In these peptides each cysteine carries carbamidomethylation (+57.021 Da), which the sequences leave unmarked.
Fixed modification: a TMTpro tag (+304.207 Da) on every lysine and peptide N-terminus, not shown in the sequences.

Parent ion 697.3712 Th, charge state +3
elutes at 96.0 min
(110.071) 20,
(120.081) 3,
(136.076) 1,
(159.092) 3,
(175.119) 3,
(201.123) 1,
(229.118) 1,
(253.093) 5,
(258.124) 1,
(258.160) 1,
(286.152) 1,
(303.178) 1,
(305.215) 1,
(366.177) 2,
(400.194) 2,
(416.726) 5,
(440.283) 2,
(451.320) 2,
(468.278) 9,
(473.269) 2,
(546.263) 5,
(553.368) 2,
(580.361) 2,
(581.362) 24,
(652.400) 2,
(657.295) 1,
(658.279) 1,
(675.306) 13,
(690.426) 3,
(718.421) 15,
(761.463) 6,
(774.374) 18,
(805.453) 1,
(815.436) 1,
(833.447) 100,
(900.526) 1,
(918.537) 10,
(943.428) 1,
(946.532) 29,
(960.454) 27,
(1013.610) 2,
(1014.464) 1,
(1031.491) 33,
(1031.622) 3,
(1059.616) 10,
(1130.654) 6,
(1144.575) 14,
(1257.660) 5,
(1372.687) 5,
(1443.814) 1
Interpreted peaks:
175.119: y1+
303.178: y2+
546.263: y4+
675.306: y5+
774.374: y6+
960.454: y7+
1031.491: y8+
1144.575: y9+
1257.660: y10+
1372.687: y11+
468.278: b1+
581.362: b2+
718.421: b3+
833.447: b4+
946.532: b5+
1059.616: b6+
1130.654: b7+
286.152: y2-NH3+
400.194: y3-NH3+
657.295: y5-H2O+
658.279: y5-NH3+
943.428: y7-NH3+
1014.464: y8-NH3+
815.436: b4-H2O+
440.283: a1+
553.368: a2+
690.426: a3+
805.453: a4+
918.537: a5+
1031.622: a6+
201.123: DL-CO internal
229.118: DL internal
253.093: HD internal
258.124: AW internal
366.177: LHD internal
110.071: H immonium
136.076: Y immonium
159.092: W immonium
305.215: tag ion
Putative IDs: {"YLHDLLAWVEENQR": 0.99}
Molecular formula: C89[13C]7H145N23[15N]2O27 | Cleavages seen: 12 of 13 | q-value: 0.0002 | Protein: Plectin (Plec, P30427) | Position in protein: 664-677 | Taxon: Rattus norvegicus | Neutral mass: 2089.092 Da | Stretches of unproven order: E11-N12

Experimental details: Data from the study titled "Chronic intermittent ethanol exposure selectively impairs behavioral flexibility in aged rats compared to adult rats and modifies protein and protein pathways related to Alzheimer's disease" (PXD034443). Sample from Rattus norvegicus. Proteolysis was carried out with trypsin. Data were collected on Q Exactive HF.